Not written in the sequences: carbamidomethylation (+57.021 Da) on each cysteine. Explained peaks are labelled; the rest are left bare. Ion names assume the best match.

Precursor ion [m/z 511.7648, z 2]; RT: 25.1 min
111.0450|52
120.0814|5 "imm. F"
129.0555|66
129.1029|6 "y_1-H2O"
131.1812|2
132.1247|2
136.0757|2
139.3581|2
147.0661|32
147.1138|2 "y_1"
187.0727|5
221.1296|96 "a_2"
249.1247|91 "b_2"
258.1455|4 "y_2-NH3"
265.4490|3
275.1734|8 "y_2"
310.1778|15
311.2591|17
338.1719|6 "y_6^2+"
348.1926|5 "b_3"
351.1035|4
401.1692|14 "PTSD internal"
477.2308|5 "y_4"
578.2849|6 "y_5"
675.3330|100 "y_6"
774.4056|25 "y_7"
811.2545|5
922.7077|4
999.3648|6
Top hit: TFVPTSDQK
P(correct): 99%
Modifications: none; Matched intensity: 63%; Protein: Protein-arginine deiminase type-1 (PADI1, Q9ULC6); Location: 478-486; Protein's organism: Homo sapiens

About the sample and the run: The specimen is from Homo sapiens. Which fragmentation method? HCD.